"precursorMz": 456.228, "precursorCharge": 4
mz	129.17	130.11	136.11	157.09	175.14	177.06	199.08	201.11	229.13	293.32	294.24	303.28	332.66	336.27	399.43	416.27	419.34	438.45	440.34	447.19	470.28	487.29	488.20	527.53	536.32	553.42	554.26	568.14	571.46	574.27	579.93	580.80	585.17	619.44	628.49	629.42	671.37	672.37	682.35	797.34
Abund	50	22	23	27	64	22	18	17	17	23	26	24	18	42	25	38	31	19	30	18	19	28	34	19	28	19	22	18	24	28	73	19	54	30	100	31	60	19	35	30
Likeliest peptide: M[Oxidation]SQGFPSERDPSALKR
Est. probability: 0.99
Other candidates: none
Modifications: oxidation on M1 | Molecular formula: C76H124N24O26S | Calculated monoisotopic mass: 1820.8839 Da | Share of listed intensity explained: 47% | Cleavages seen: 9 of 15 | Protein match: Eukaryotic translation initiation factor 4 gamma 3 (Eif4g3, Q80XI3) | Protein positions: 543-558 | Neutral mass: 1820.883 Da
Identified fragments:
y11^2+ 628.49
y10^2+ 579.93
y1 175.14
y6 671.37
y6^2+ 336.27
y3 416.27
y11^3+ 419.34
y5 574.27
y9^2+ 536.32
y4 487.29
y1-H2O 157.09
y2 303.28
y6 M+1 672.37
y4-NH3 470.28

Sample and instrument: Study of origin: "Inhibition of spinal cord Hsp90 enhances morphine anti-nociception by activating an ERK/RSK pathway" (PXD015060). The sample was sourced from Mus musculus. Conditions of this sample: material: spinal cord lysate; extract: SDS-PAGE gel slice, in-gel trypsin digest. Acquisition instrument: Orbitrap Fusion Lumos. Low-resolution MS/MS; allow 0.5 m/z on fragment masses.